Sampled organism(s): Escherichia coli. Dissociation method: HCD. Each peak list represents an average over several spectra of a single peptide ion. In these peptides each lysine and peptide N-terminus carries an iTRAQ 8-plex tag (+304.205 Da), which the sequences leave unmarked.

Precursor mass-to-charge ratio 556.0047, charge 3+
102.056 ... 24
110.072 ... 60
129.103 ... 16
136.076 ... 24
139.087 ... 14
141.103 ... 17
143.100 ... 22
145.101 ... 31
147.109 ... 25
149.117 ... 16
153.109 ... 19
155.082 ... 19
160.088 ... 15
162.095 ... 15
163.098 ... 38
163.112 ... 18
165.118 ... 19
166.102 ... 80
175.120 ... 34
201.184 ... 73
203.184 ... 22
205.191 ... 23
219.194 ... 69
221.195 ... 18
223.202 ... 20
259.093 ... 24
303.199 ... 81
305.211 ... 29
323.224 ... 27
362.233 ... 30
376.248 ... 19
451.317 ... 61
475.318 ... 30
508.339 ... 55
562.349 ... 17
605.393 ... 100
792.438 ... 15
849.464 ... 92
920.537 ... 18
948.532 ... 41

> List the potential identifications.
GISTEGVLPGK
How sure: firm, 99%
Not ruled out: none found

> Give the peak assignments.
m/z 102.056: Imm-E
m/z 303.199: y3++
m/z 305.211: intact tag
m/z 362.233: b1
m/z 451.317: y1
m/z 475.318: b2
m/z 508.339: y2
m/z 562.349: b3
m/z 605.393: y3
m/z 792.438: b5
m/z 849.464: b6
m/z 920.537: a7
m/z 948.532: b7